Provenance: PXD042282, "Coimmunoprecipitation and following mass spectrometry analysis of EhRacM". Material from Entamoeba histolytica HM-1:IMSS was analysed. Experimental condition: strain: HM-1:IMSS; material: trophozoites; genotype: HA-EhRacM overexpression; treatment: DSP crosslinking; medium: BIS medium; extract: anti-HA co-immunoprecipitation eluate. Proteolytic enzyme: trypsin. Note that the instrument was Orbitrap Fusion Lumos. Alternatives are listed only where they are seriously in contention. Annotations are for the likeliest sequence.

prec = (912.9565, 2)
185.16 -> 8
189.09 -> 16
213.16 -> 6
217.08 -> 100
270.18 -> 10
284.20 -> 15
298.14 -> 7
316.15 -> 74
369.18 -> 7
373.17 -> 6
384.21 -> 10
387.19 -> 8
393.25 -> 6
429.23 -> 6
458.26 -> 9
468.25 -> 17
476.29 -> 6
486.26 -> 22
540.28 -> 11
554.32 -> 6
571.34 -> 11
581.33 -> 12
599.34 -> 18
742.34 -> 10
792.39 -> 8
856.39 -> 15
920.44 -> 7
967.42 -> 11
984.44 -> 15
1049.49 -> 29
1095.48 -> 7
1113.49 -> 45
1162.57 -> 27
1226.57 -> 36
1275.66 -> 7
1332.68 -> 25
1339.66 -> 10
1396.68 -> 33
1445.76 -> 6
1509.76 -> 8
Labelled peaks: y3 +FVK = 393.25 | y4 +M(+15.99) = 540.28 | y6 +SD = 742.34 | y7 +N = 856.39 | y8 +Q = 984.44 | y9 +E = 1113.49 | y10 +I = 1226.57 | y11 +L = 1339.66 | y12 +G = 1396.68 | y13 +L = 1509.76 | b2 +SE = 217.08 | b3 +V = 316.15 | b4 +L = 429.23 | b5 +G = 486.26 | b6 +L = 599.34 | y4-CH4SO = 476.29 | y7-CH4SO = 792.39 | y8-CH4SO = 920.44 | y8-NH3 = 967.42 | y9-CH4SO = 1049.49 | y9-H2O = 1095.48 | y10-CH4SO = 1162.57 | y11-CH4SO = 1275.66 | y12-CH4SO = 1332.68 | y13-CH4SO = 1445.76 | b3-H2O = 298.14 | b5-H2O = 468.25 | b6-H2O = 581.33 | a2 = 189.09 | a5 = 458.26 | a6 = 571.34 | VL-CO internal = 185.16 | VL internal = 213.16 | VLG internal = 270.18 | LGL internal = 284.20
Best hit: SEVLGLIEQNSDM(+15.99)FVK
Probability: 0.99
Competing matches: none found
Modified residues: oxidation on M13
Formula: C79H129N19O28S
Monoisotopic mass: 1823.8975 Da
Precursor error: +0.5 ppm
Bond coverage: 11 of 15
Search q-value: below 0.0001
Protein's organism: Entamoeba histolytica
Observed mass: 1823.898 Da
Order taken from the database: S1-E2, S11-D12, F14-K16